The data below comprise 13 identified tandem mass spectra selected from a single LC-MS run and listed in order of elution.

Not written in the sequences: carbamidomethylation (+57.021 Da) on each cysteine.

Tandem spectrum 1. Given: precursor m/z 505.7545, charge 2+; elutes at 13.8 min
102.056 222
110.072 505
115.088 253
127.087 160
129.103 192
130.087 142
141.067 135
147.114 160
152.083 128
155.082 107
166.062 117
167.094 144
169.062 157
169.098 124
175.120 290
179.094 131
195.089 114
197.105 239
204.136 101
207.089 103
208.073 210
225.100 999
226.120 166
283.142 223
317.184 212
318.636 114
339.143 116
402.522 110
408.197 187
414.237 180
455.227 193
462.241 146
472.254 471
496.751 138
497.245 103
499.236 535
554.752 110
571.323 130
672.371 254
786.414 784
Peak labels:
175.120  y1
472.254  y4
571.323  y5
672.371  y6
786.414  y7
462.241  y8++
225.100  b2
339.143  b3
455.227  y4-NH3
207.089  b2-H2O
197.105  a2
496.751  p-H2O++
497.245  p-NH3++
169.098  int PA
102.056  imm(E)
110.072  imm(H)
Peptide matches:
  SHNTVPAER (high, 99%)
Molecular formula: C41H67N15O15; Precursor mass error: +0.3 ppm; Share of listed intensity explained: 54%; Bond coverage: 6 of 8; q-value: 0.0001; Species: Brugia malayi; Neutral mass: 1009.494 Da

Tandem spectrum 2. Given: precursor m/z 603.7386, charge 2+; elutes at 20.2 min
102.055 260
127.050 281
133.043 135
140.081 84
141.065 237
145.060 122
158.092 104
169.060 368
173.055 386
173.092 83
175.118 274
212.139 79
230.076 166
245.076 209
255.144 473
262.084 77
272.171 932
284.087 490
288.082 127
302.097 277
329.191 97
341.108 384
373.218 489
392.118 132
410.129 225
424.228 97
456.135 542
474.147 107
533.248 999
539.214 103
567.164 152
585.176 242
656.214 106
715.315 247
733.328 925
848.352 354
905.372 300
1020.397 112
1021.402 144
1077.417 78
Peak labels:
175.118  y1
272.171  y2
373.218  y3
533.248  y4
733.328  y6
848.352  y7
905.372  y8
1020.397  y9
1077.417  y10
539.214  y10++
302.097  b3
474.147  b5
158.092  y1-NH3
255.144  y2-NH3
715.315  y6-H2O
169.060  b2-H2O
284.087  b3-H2O
341.108  b4-H2O
456.135  b5-H2O
585.176  b6-H2O
656.214  b7-H2O
102.055  a1
145.060  int GD-CO
173.055  int GD
230.076  int GDG
245.076  int DE
262.084  int CT
288.082  int DGD
133.043  imm(C(cam))
Peptide matches:
  EGDGDEACTPR (high, 99%)
Molecular formula: C45H71N15O22S; Precursor mass error: +0.6 ppm; Share of listed intensity explained: 85%; Bond coverage: 9 of 10; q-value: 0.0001; Species: Brugia malayi; Neutral mass: 1205.463 Da

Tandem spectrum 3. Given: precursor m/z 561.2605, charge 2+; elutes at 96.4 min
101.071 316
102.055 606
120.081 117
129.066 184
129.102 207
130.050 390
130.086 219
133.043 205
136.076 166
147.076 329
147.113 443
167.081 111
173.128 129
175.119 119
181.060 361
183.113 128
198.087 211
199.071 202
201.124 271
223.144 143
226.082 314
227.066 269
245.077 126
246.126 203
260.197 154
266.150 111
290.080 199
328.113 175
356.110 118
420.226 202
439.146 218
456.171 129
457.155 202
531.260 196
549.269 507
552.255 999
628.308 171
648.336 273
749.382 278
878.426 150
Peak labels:
147.113  y1
260.197  y2
420.226  y3
549.269  y4
648.336  y5
749.382  y6
878.426  y7
129.102  y1-H2O
130.086  y1-NH3
531.260  y4-H2O
226.082  b2-H2O
227.066  b2-NH3
356.110  b3-NH3
456.171  b4-H2O
457.155  b4-NH3
101.071  a1
552.255  p-H2O++
173.128  int TV-CO
183.113  int TV-H2O
201.124  int TV
245.077  int DE
290.080  int EC
102.055  imm(E)
133.043  imm(C(cam))
Peptide matches:
  QDETVECIK (high, 99%)
Molecular formula: C45H76N12O19S; Precursor mass error: -0.5 ppm; Share of listed intensity explained: 67%; Bond coverage: 7 of 8; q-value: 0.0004; Neutral mass: 1120.506 Da

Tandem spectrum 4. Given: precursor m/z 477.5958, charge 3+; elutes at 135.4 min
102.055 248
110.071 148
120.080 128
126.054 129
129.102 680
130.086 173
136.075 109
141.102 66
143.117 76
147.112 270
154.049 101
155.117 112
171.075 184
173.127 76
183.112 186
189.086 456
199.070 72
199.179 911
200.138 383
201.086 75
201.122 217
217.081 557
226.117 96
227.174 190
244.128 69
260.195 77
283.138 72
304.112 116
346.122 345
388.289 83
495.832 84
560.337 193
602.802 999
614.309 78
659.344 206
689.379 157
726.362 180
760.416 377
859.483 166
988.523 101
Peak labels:
147.112  y1
260.195  y2
388.289  y3
560.337  y5
689.379  y6
760.416  y7
859.483  y8
988.523  y9
602.802  y11++
659.344  y12++
227.174  b2
129.102  y1-H2O
130.086  y1-NH3
199.179  a2
173.127  int IS-CO
183.112  int IS-H2O
189.086  int SE-CO
199.070  int SE-H2O
201.086  int AE
201.122  int IS
217.081  int SE
244.128  int DK
346.122  int SEE
102.055  imm(E)
Peptide matches:
  LISEEVAEGDKLK (high, 99%)
Molecular formula: C62H107N15O23; Precursor mass error: -0.6 ppm; Share of listed intensity explained: 77%; Bond coverage: 10 of 12; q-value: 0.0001; Species: Brugia malayi; Neutral mass: 1429.766 Da

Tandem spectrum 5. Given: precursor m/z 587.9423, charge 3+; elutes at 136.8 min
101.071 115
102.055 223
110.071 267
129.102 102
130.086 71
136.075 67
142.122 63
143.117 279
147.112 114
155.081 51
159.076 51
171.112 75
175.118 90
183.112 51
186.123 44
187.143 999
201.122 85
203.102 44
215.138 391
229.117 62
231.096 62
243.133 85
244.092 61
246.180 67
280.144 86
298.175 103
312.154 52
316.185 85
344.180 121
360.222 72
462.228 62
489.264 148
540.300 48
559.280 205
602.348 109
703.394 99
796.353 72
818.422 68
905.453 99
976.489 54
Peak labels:
175.118  y1
462.228  y4
559.280  y5
280.144  y5++
796.353  y13++
171.112  b2
143.117  a2
102.055  imm(E)
110.071  imm(H)
136.075  imm(Y)
Peptide matches:
  AVTEMHEYELPGTER (fairly high, 90%)
Molecular formula: C75H116N20O27S; Precursor mass error: +0.6 ppm; Share of listed intensity explained: 29%; Bond coverage: 4 of 14; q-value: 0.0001; Neutral mass: 1760.805 Da
Likely co-fragmented peptide: TITLEVEASDTIENVK (3+), giving y1 147.112, b2 215.138, y2 246.180, b3 316.185, y3 360.222, y4 489.264, y5 602.348, y6 703.394, y7 818.422, y8 905.453, y9 976.489

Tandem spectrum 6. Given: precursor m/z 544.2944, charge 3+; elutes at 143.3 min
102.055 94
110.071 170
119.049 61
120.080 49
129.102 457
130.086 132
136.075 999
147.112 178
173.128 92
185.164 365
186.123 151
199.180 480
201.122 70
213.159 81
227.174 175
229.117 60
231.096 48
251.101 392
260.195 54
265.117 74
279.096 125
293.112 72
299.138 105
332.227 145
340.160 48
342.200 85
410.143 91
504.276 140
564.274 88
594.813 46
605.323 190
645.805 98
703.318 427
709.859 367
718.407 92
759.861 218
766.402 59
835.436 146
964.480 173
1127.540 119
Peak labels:
147.112  y1
260.195  y2
594.813  y10++
709.859  y12++
766.402  y13++
213.159  b2
129.102  y1-H2O
130.086  y1-NH3
504.276  y9-H2O++
185.164  a2
102.055  imm(E)
110.071  imm(H)
136.075  imm(Y)
Peptide matches:
  VITEYHEDGTIILK (fairly high, 90%)
Molecular formula: C74H119N17O24; Precursor mass error: -0.0 ppm; Share of listed intensity explained: 45%; Bond coverage: 5 of 13; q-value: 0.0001; Neutral mass: 1629.861 Da

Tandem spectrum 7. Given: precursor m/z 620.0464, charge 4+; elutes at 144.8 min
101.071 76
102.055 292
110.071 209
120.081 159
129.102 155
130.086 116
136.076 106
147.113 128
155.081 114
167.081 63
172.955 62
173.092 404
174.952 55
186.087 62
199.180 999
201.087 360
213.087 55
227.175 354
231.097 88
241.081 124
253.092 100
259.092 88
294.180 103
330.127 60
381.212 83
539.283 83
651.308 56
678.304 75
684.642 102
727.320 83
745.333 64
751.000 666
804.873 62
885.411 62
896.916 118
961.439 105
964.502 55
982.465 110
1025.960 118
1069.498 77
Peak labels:
147.113  y1
294.180  y2
381.212  y3
539.283  y5
885.411  y8
982.465  y9
1069.498  y10
896.916  y17++
961.439  y18++
1025.960  y19++
727.320  y20+++
751.000  y21+++
227.175  b2
129.102  y1-H2O
130.086  y1-NH3
199.180  a2
173.092  int AE-CO
186.087  int GQ
201.087  int AE
231.097  int EE-CO
241.081  int EE-H2O
253.092  int HD
259.092  int EE
330.127  int AEE
101.071  imm(Q)
102.055  imm(E)
110.071  imm(H)
120.081  imm(F)
Peptide matches:
  LIAEEEGQSAHDKSPSMQSASFK (high, 99%)
Molecular formula: C104H165N29O39S; Precursor mass error: +1.0 ppm; Share of listed intensity explained: 86%; Bond coverage: 12 of 22; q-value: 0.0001; Species: Brugia malayi; Neutral mass: 2476.156 Da

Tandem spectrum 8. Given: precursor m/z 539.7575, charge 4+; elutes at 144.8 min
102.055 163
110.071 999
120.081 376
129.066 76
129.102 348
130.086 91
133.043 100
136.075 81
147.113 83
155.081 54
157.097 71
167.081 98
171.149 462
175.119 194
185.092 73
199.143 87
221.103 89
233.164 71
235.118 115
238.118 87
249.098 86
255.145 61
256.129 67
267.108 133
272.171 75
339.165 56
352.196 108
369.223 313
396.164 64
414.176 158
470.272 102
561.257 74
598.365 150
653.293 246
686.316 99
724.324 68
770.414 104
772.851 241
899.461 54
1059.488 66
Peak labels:
175.119  y1
272.171  y2
369.223  y3
470.272  y4
598.365  y5
770.414  y7
899.461  y8
1059.488  y9
724.324  y13++
772.851  y14++
561.257  y15+++
653.293  y17+++
686.316  y18+++
199.143  b2
255.145  y2-NH3
352.196  y3-NH3
171.149  a2
157.097  int PS-CO
167.081  int PS-H2O
185.092  int PS
235.118  int HP
238.118  int PSA-H2O
249.098  int EH-H2O
256.129  int PSA
267.108  int EH
396.164  int FEH-H2O
414.176  int FEH
102.055  imm(E)
110.071  imm(H)
120.081  imm(F)
133.043  imm(C(cam))
Peptide matches:
  VVFEHPSATECEGDKTPPR (high, 99%)
Molecular formula: C92H142N26O32S; Precursor mass error: +0.2 ppm; Share of listed intensity explained: 84%; Bond coverage: 13 of 18; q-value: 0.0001; Species: Brugia malayi; Neutral mass: 2155.001 Da

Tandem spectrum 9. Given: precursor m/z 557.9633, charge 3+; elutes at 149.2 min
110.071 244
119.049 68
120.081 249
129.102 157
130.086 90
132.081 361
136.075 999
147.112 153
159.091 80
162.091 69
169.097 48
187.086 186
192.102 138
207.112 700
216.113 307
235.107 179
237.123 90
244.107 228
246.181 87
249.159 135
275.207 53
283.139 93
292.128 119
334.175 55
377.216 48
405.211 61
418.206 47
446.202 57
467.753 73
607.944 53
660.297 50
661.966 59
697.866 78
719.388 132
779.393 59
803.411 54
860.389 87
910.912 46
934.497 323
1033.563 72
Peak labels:
147.112  y1
275.207  y2
934.497  y8
467.753  y8++
1033.563  y9
719.388  y13++
235.107  b2
129.102  y1-H2O
130.086  y1-NH3
207.112  a2
169.097  int PA
283.139  int PAN
292.128  int AGY
334.175  int GYI
405.211  int AGYI
446.202  int PANY
660.297  int PANYVD
120.081  imm(F)
136.075  imm(Y)
Peptide matches:
  SFAGYIVPANYVDKK (fairly high, 90%)
Molecular formula: C79H118N18O22; Precursor mass error: +0.8 ppm; Share of listed intensity explained: 59%; Bond coverage: 5 of 14; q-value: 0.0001; Species: Brugia malayi; Neutral mass: 1670.868 Da

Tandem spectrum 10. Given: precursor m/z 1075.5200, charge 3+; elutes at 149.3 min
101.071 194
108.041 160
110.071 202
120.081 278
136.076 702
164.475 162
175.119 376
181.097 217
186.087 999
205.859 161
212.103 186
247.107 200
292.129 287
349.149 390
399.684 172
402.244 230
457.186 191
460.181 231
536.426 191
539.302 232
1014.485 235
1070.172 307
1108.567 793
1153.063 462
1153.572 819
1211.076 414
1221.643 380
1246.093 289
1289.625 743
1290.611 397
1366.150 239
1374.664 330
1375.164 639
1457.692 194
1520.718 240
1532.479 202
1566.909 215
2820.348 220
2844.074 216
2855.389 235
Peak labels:
175.119  y1
402.244  y3
539.302  y4
1108.567  y9
1221.643  y10
1153.063  y20++
1246.093  y22++
1289.625  y23++
1374.664  y25++
186.087  b2
349.149  b3
1366.150  y25-NH3++
460.181  b4-NH3
212.103  int PN
292.129  int QY
457.186  int PNNM
101.071  imm(Q)
110.071  imm(H)
136.076  imm(Y)
1153.572  y20++ iso1
1375.164  y25++ iso1
Peptide matches:
  GQYQGLSADPNSLSNLDQDLPNNMIHQVR (fairly high, 90%)
Molecular formula: C135H214N42O48S; Precursor mass error: +2.0 ppm; Share of listed intensity explained: 67%; Bond coverage: 11 of 28; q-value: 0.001; Species: Brugia malayi; Neutral mass: 3223.538 Da

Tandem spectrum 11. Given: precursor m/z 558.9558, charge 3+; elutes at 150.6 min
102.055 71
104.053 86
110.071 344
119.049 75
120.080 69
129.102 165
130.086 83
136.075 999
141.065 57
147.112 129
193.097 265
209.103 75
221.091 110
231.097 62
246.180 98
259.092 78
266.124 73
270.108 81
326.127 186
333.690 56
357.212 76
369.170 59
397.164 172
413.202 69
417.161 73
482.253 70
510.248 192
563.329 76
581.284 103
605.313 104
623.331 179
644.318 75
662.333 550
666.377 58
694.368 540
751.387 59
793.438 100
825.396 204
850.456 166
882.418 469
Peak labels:
147.112  y1
246.180  y2
605.313  y5
662.333  y6
825.396  y7
413.202  y7++
882.418  y8
326.127  b3
397.164  b4
510.248  b5
623.331  b6
694.368  b7
793.438  b8
850.456  b9
129.102  y1-H2O
130.086  y1-NH3
357.212  y3-H2O
644.318  y6-H2O
369.170  a4
482.253  a5
666.377  a7
193.097  int GY-CO
209.103  int HA
221.091  int GY
231.097  int TE
259.092  int EE
266.124  int GHA
417.161  int GTEE
102.055  imm(E)
104.053  imm(M)
110.071  imm(H)
136.075  imm(Y)
Peptide matches:
  MGHALLAVGYGTEEVK (high, 99%)
Molecular formula: C74H119N19O23S; Precursor mass error: +0.5 ppm; Share of listed intensity explained: 91%; Bond coverage: 11 of 15; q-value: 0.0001; Neutral mass: 1673.846 Da

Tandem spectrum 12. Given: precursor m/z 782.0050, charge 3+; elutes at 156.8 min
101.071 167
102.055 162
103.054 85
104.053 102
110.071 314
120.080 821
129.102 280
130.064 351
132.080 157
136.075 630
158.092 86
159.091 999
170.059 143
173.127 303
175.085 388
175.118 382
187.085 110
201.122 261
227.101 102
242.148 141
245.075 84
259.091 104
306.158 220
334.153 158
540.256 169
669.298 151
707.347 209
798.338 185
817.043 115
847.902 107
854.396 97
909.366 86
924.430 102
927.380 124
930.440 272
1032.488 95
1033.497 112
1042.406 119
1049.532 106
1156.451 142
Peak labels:
175.118  y1
540.256  y4
669.298  y5
798.338  y6
927.380  y7
1042.406  y8
1156.451  y9
201.122  b2
158.092  y1-NH3
909.366  y7-H2O
173.127  a2
242.148  int LQ
245.075  int DE
259.091  int EE
101.071  imm(Q)
102.055  imm(E)
104.053  imm(M)
136.075  imm(Y)
159.091  imm(W)
Peptide matches:
  TVLQNMEWWNDEEEMAYR (fairly high, 90%)
Molecular formula: C102H146N26O34S2; Precursor mass error: -0.2 ppm; Share of listed intensity explained: 50%; Bond coverage: 8 of 17; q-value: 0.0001; Species: Brugia malayi; Neutral mass: 2342.993 Da

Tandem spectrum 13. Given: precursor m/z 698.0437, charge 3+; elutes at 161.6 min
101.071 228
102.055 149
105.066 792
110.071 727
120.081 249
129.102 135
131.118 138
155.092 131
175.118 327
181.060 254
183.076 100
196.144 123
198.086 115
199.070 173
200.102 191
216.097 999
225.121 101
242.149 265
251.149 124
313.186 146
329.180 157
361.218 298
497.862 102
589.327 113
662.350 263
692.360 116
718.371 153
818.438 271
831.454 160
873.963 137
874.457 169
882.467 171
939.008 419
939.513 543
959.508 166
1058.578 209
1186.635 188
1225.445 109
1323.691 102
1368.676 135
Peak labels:
175.118  y1
361.218  y3
589.327  y5
718.371  y6
831.454  y7
959.508  y8
1058.578  y9
1186.635  y10
1323.691  y11
662.350  y11++
818.438  y14++
882.467  y15++
939.008  y16++
216.097  b2
329.180  b3
873.963  y15-NH3++
198.086  b2-H2O
199.070  b2-NH3
692.360  p-NH3+++
200.102  int QA
242.149  int QL
251.149  int LH
313.186  int LQA
101.071  imm(Q)
102.055  imm(E)
110.071  imm(H)
874.457  y15-NH3++ iso1
939.513  y16++ iso1
Peptide matches:
  SQLQAQLHQVQLELDSVR (high, 99%)
Molecular formula: C89H150N28O30; Precursor mass error: +1.0 ppm; Share of listed intensity explained: 75%; Bond coverage: 12 of 17; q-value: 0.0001; Neutral mass: 2091.109 Da

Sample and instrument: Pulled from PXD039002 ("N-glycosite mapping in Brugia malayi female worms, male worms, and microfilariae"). organism=Brugia malayi. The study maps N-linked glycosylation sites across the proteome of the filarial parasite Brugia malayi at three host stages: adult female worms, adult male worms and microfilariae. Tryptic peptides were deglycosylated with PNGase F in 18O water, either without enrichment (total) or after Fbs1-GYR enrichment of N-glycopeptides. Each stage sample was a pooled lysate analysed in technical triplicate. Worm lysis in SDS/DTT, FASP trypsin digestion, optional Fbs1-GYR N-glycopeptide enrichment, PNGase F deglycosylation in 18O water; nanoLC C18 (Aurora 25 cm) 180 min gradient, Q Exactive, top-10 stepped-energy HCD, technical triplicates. Sample details: material: whole worms; time: adult male; treatment: PNGase F deglycosylation in 18O water; extract: total tryptic peptides (no enrichment). Digested with trypsin. The instrument was Q Exactive.